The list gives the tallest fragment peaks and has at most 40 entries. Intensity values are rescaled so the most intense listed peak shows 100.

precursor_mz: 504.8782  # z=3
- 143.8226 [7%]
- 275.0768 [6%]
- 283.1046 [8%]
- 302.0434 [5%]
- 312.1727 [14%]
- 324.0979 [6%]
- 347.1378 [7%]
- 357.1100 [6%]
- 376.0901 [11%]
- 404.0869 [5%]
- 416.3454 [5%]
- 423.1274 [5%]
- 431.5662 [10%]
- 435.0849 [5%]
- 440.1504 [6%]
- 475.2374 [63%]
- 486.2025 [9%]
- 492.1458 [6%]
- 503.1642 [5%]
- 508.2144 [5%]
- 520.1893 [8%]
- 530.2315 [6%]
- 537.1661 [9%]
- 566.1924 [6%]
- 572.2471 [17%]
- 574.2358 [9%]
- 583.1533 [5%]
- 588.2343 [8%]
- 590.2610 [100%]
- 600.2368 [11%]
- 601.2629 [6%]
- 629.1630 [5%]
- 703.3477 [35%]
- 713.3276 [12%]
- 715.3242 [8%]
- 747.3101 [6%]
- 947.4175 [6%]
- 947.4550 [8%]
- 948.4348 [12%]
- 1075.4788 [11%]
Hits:
* NC(cam)YQN(-nh3)FLDYHR (0.65)
* NC(cam)YQ(-nh3)NFLDYHR (0.05)
The doubt is over which residue is modified.
Labelled peaks (first sequence):
m/z 590.2610: y4
m/z 475.2374: y3
m/z 703.3477: y5
m/z 572.2471: y4-H2O
m/z 312.1727: y2
m/z 1075.4788: y8
m/z 566.1924: b4
m/z 324.0979: internal C(cam)Y
m/z 947.4175: y7
m/z 275.0768: b2

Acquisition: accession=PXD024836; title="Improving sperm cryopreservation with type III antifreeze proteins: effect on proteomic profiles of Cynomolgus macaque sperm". Sample conditions: organism: Macaca fascicularis; material: sperm. Digestion enzyme: trypsin. Measured on timsTOF Pro.